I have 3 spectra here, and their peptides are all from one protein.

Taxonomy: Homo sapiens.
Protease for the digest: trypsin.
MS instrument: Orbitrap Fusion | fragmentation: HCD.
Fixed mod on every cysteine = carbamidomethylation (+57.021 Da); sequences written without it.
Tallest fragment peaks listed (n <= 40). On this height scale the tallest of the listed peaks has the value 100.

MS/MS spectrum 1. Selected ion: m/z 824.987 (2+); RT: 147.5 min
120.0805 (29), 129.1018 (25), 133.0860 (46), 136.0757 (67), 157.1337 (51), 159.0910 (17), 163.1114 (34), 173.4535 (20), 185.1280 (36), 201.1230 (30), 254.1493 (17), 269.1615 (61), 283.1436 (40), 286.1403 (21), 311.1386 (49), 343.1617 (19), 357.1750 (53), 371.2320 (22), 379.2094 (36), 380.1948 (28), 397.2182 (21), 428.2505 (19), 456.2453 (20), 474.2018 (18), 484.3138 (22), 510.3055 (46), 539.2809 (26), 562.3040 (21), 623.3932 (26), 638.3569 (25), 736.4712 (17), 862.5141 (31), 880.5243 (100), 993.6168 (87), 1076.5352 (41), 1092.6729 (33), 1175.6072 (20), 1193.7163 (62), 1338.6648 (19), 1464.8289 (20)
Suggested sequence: ALGDVTVLGSLLLQHL
Match confidence: very high
Close rivals: n/a
Peak assignments: 880.5243 is y8, 993.6168 is y9, 1193.7163 is y11, 269.1615 is y2, 357.1750 is b4, 157.1337 is a2, 510.3055 is y4, 185.1280 is b2, 379.2094 is y3-18, 1092.6729 is y10, 862.5141 is y8-18, 201.1230 is int VT, 380.1948 is y3-17, 623.3932 is y5, 539.2809 is b6-18, 638.3569 is b7-18, 397.2182 is y3, 286.1403 is int LGD, 456.2453 is b5, 1464.8289 is y14, 428.2505 is a5, 736.4712 is y6

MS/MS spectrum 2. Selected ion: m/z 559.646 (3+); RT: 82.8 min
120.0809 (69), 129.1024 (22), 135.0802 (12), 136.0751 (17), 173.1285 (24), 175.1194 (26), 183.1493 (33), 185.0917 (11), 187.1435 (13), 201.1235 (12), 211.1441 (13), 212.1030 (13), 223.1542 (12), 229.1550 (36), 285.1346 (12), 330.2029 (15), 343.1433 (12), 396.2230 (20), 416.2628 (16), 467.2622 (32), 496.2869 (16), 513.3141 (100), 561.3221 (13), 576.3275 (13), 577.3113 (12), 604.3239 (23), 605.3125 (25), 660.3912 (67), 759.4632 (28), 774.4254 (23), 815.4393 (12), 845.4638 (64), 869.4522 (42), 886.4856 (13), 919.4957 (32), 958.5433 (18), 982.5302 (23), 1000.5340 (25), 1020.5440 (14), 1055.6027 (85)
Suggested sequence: QTLAAHPIANFPLQR
Match confidence: very high
Close rivals: n/a
Peak assignments: 513.3141 is y4, 1055.6027 is y9, 120.0809 is immonium F, 660.3912 is y5, 845.4638 is y7, 183.1493 is int PI-28, 467.2622 is b5-18, 175.1194 is y1, 605.3125 is b6-17, 1000.5340 is b10-17, 604.3239 is b6-18, 774.4254 is y6, 396.2230 is b4-18, 958.5433 is y8, 416.2628 is y3, 496.2869 is y4-17, 212.1030 is b2-18, 211.1441 is int PI, 886.4856 is b9-17, 815.4393 is b8-17

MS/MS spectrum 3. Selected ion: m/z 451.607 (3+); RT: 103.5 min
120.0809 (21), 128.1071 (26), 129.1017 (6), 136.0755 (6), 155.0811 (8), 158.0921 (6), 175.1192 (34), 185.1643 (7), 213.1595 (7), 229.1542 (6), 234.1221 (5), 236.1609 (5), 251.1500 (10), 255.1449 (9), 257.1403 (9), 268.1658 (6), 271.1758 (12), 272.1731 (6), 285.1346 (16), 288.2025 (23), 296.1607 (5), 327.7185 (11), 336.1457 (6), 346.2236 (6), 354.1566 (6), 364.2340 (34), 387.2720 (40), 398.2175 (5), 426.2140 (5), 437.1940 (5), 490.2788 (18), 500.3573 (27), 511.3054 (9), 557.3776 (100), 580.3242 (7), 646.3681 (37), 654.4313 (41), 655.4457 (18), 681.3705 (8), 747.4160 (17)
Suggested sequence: LLHFSTPGLVLR
Match confidence: very high
Close rivals: n/a
Peak assignments: 557.3776 is y5, 654.4313 is y6, 387.2720 is y3, 175.1192 is y1, 364.2340 is b3, 500.3573 is y4, 288.2025 is y2, 120.0809 is immonium F, 285.1346 is int HF, 271.1758 is y2-17, 327.7185 is y6^2+, 251.1500 is int LH, 257.1403 is int HF-28, 511.3054 is b4, 681.3705 is b6-18, 155.0811 is int PG, 213.1595 is int LV, 185.1643 is int LV-28, 580.3242 is b5-18, 268.1658 is int PGL, 158.0921 is y1-17, 346.2236 is b3-18, 398.2175 is int LHF

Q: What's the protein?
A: Nucleolar protein 9 (NOP9, Q86U38).

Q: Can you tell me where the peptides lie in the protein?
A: QTLAAHPIANFPLQR (357-371), ALGDVTVLGSLLLQHL (478-493), LLHFSTPGLVLR (493-504).

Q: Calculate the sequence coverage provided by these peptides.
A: They account for 42 of the protein's 636 residues (7%).